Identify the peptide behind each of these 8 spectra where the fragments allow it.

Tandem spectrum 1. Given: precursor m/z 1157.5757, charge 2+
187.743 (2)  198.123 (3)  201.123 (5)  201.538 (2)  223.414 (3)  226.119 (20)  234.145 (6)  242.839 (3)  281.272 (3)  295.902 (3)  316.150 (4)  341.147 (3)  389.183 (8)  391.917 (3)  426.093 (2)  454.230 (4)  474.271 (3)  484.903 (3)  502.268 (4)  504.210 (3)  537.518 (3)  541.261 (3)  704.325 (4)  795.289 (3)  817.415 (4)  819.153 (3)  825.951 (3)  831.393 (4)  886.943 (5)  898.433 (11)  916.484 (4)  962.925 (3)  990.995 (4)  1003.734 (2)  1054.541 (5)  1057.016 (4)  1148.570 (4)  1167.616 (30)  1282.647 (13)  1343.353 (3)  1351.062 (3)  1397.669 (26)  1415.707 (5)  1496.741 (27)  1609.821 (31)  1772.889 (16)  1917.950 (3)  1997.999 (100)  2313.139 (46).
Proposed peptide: no peptide assigned

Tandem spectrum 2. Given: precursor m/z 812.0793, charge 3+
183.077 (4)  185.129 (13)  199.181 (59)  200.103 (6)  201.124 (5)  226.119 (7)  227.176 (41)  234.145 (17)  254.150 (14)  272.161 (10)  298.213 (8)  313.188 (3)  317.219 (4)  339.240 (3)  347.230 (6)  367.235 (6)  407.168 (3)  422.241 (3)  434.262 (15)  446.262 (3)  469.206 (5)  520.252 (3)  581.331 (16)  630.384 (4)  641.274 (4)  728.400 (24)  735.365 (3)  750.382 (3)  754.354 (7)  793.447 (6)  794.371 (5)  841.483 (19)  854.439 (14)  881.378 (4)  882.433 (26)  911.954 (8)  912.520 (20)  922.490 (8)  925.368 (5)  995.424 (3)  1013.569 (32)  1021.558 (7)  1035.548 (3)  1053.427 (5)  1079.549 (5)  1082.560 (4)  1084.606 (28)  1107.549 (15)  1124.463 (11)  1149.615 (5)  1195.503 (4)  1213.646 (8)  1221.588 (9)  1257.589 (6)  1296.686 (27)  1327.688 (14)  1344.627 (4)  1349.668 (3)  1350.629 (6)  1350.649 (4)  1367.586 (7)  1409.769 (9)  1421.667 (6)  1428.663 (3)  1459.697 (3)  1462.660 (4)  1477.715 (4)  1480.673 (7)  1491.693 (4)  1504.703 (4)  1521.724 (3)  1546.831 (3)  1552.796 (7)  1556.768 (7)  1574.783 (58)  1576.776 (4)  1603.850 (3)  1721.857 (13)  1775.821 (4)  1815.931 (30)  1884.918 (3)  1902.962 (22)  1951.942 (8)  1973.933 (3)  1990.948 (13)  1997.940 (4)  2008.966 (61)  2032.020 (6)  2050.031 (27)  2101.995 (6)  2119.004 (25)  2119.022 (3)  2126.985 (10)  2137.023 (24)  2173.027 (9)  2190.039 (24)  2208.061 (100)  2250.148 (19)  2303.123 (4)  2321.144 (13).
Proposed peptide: no reliable match

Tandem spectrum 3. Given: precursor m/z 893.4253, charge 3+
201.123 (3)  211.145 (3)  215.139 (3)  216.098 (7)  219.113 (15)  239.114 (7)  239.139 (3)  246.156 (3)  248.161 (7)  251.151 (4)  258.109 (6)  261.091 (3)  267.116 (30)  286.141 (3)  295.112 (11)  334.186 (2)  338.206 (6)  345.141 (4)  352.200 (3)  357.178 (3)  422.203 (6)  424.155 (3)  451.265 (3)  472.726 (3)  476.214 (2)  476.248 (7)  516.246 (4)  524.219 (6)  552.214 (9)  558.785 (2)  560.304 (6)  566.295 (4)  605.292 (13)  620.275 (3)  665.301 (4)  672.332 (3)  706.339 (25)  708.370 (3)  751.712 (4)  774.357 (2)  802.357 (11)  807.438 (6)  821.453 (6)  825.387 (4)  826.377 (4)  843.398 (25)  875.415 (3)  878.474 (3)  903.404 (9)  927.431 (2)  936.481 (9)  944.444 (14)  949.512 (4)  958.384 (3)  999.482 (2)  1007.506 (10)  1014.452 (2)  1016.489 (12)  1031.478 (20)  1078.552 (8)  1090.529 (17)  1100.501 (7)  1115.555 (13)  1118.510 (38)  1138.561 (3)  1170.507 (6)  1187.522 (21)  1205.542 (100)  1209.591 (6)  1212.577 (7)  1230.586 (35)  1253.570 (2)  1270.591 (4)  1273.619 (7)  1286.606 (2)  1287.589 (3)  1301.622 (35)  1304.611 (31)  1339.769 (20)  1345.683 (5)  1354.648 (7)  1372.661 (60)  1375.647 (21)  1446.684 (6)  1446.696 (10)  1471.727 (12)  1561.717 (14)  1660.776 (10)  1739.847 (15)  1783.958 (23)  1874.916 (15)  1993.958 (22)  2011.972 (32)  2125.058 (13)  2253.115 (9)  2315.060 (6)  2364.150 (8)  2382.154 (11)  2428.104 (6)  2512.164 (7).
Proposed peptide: YMEGAIHTLVDAAVSSSTHTENNTK selected as M+2 (prob. 99%)
Modified residues: none | Chemical formula: C112H178N32O42S | Monoisotopic mass: 2675.2497 Da
Matched peaks:
* 215.14 = internal TL
* 216.10 = internal NT
* 239.11 = internal HT
* 248.16 = y2
* 251.15 = internal IH
* 258.11 = internal EGA
* 261.09 = internal ME
* 267.12 = a2
* 286.14 = internal VDA
* 295.11 = b2
* 334.19 = internal IHT-H2O
* 345.14 = internal TEN
* 352.20 = internal IHT
* 357.18 = internal VDAA
* 422.20 = y7++
* 424.16 = b3
* 451.27 = internal HTLV
* 472.73 = y8++
* 476.25 = y4
* 516.25 = y9++
* 524.22 = a5
* 552.21 = b5
* 605.29 = y5
* 665.30 = b6
* 706.34 = y6
* 751.71 = y22+++
* 774.36 = a7
* 802.36 = b7
* 825.39 = y7-H2O
* 826.38 = y7-NH3
* 843.40 = y7
* 875.42 = a8
* 903.40 = b8
* 944.44 = y8
* 1014.45 = y9-NH3
* 1016.49 = b9
* 1031.48 = y9
* 1100.50 = y10-H2O
* 1115.56 = b10
* 1118.51 = y10
* 1187.52 = y11-H2O
* 1205.54 = y11
* 1212.58 = b11-H2O
* 1230.59 = b11
* 1286.61 = y12-H2O
* 1287.59 = y12-NH3
* 1301.62 = b12
* 1304.61 = y12
* 1354.65 = b13-H2O
* 1372.66 = b13
* 1375.65 = y13
* 1446.68 = y14
* 1471.73 = b14
* 1561.72 = y15
* 1660.78 = y16
* 1874.92 = y18
* 1993.96 = y19-H2O
* 2011.97 = y19
* 2125.06 = y20
* 2253.12 = y22
* 2315.06 = b22
* 2364.15 = y23-H2O
* 2382.15 = y23
* 2512.16 = b24-H2O

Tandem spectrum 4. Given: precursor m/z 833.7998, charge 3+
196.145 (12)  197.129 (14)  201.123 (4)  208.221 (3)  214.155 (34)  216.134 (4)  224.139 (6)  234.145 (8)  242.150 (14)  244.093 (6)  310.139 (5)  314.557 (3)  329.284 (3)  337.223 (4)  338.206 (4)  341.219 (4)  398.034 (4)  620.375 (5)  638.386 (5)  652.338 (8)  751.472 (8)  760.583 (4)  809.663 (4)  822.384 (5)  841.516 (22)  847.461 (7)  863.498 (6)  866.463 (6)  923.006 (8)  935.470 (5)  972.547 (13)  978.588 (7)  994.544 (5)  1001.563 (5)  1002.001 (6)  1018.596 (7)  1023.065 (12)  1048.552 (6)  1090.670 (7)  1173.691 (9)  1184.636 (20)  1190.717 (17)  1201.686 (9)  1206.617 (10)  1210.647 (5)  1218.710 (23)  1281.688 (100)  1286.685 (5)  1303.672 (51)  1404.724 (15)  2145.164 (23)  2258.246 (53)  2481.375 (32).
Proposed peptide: QIITTVLLNVTPPDMPGINLISK and a sodium ion in place of a proton (+21.982 Da), position not fixed by the fragments (prob. 40%)
Matched peaks:
* 201.12 = internal TV
* 214.16 = a2
* 216.13 = y2-H2O
* 224.14 = b2-H2O
* 234.15 = y2
* 242.15 = b2
* 337.22 = b3-H2O
* 338.21 = b3-NH3
* 341.22 = internal LLN
* 638.39 = b6-H2O
* 652.34 = y12++
* 751.47 = b7-H2O
* 841.52 = y8
* 972.55 = y9
* 1206.62 = y11
* 1303.67 = y12
* 1404.72 = y13
* 2145.16 = y20
* 2258.25 = y21

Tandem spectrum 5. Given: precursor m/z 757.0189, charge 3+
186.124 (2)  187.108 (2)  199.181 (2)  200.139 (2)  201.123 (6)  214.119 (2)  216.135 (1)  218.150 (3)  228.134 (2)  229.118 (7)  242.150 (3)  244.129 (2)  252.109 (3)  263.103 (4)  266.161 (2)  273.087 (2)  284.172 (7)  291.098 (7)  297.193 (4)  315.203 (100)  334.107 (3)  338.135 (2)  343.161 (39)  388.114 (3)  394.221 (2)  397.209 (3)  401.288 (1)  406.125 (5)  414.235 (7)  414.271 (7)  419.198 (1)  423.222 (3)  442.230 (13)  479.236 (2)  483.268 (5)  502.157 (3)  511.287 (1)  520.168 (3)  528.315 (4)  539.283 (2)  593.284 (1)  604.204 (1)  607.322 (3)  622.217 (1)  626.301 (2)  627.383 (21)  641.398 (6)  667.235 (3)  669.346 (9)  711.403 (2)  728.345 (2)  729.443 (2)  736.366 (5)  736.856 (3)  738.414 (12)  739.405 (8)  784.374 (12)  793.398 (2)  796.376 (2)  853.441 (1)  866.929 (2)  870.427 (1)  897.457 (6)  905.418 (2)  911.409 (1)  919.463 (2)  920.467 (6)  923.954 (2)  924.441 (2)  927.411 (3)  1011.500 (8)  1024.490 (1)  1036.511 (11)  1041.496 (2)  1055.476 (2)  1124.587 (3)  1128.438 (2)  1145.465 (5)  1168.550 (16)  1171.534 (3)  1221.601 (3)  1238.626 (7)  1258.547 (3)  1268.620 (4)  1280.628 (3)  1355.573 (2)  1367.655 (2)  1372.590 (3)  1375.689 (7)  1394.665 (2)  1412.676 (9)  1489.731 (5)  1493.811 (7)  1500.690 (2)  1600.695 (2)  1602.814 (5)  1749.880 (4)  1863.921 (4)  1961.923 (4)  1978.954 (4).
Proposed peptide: [Formyl]-DFDNFINHNLNLDWAQHK (prob. 75%)
Matched peaks:
* 263.10 = a2
* 266.16 = y2-H2O
* 273.09 = b2-H2O
* 284.17 = y2
* 291.10 = b2
* 343.16 = internal NLD
* 388.11 = b3-H2O
* 394.22 = y3-H2O
* 406.13 = b3
* 479.24 = internal INHN
* 483.27 = y4
* 502.16 = b4-H2O
* 520.17 = b4
* 667.24 = b5
* 669.35 = y5
* 736.37 = y12-H2O++
* 736.86 = y12-NH3++
* 784.37 = y6
* 793.40 = y13-NH3++
* 866.93 = y14-NH3++
* 897.46 = y7
* 923.95 = y15-NH3++
* 1011.50 = y8
* 1124.59 = y9
* 1128.44 = b9-NH3
* 1145.47 = b9
* 1221.60 = y10-NH3
* 1238.63 = y10
* 1258.55 = b10
* 1355.57 = b11-NH3
* 1372.59 = b11
* 1375.69 = y11
* 1489.73 = y12
* 1600.70 = b13
* 1602.81 = y13
* 1749.88 = y14
* 1863.92 = y15
* 1961.92 = y16-NH3
* 1978.95 = y16

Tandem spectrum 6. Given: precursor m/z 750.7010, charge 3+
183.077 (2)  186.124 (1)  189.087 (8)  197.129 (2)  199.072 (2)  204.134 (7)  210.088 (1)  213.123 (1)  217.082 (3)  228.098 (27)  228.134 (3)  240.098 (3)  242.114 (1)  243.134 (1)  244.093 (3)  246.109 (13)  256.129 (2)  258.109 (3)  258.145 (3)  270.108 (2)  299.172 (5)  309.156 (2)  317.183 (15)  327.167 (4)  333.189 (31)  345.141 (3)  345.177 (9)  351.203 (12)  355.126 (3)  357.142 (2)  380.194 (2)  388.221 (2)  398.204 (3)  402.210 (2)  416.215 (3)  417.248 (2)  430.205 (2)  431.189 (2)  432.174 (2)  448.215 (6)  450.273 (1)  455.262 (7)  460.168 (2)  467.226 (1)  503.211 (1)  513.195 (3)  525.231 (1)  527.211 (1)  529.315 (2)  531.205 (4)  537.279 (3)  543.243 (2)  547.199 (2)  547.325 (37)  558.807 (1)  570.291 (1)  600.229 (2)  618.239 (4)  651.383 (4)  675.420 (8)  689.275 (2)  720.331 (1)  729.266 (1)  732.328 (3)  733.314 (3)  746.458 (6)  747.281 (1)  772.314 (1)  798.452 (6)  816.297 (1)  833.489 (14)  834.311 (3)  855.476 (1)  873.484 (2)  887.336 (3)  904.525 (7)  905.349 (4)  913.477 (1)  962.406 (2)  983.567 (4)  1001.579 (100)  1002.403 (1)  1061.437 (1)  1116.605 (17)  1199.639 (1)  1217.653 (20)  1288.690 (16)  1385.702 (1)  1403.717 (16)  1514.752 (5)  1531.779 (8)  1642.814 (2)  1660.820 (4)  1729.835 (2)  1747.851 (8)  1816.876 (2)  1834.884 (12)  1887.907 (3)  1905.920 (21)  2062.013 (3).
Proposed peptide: unidentified

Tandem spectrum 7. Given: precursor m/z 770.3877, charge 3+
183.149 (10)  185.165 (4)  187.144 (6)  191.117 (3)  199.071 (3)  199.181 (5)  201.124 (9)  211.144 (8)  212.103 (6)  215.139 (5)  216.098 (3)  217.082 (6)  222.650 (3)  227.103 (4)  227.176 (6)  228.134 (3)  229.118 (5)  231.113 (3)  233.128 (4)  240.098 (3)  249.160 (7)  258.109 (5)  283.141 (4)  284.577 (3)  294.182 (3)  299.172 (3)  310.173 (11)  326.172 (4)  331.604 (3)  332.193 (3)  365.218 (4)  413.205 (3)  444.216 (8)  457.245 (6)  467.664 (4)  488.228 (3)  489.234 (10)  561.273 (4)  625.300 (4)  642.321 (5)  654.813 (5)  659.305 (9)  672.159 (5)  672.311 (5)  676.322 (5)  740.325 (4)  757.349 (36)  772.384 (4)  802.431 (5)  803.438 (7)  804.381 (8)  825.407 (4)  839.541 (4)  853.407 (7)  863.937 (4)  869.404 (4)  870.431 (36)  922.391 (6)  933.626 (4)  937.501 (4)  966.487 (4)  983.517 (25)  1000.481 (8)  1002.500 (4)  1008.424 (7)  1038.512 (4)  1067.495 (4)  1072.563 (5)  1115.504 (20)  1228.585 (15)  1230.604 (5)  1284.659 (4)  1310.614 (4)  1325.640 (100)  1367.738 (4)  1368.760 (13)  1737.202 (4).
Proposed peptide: KNDGNIDILPLDNNLSDFYK selected as M+1 (prob. 99%)
Modified residues: none | Chemical formula: C102H158N26O35 | Monoisotopic mass: 2307.1383 Da
Matched peaks:
* 183.15 = internal LP-CO
* 199.18 = internal IL-CO
* 201.12 = internal LS
* 211.14 = internal LP
* 227.18 = internal IL
* 228.13 = internal NI
* 229.12 = internal ID
* 310.17 = y2
* 326.17 = internal PLD
* 457.25 = y3
* 625.30 = b6-NH3
* 642.32 = b6
* 654.81 = y11-NH3++
* 659.31 = y5
* 740.33 = b7-NH3
* 757.35 = b7
* 772.38 = y6
* 825.41 = y14-NH3++
* 853.41 = b8-NH3
* 869.40 = y7-NH3
* 870.43 = b8
* 966.49 = b9-NH3
* 983.52 = b9
* 1000.48 = y8
* 1115.50 = y9
* 1228.59 = y10
* 1325.64 = y11

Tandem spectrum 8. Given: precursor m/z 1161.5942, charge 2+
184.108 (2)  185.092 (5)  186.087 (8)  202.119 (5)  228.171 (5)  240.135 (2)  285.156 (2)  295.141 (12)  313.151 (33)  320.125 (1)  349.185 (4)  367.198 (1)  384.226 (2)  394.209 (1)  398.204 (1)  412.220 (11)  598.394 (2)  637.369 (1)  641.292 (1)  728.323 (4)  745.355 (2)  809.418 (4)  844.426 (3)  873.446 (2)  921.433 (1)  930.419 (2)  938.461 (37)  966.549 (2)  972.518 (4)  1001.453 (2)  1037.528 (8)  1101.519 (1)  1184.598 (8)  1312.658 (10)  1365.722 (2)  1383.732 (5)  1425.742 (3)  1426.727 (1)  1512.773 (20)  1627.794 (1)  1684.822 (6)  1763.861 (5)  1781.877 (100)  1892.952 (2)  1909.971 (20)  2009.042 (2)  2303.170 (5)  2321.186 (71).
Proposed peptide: unknown

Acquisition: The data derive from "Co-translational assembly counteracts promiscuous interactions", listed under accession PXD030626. The analysed material came from Saccharomyces cerevisiae. The study asks whether structural motifs in yeast nucleoporins drive co-translational assembly of nuclear pore subcomplexes. Quantitative mass spectrometry of StrepII-tagged Nsp1 pull-downs compared complex composition between Nup57 wild-type and Nup57 mutant strains (alpha-beta domain deletion and CCS1 chimeras with Nup82). Proteolysis: trypsin. Acquired on Orbitrap Fusion Lumos. Peaks come from MaxQuant's processed lists, in which most multiply charged fragments are given as 1+.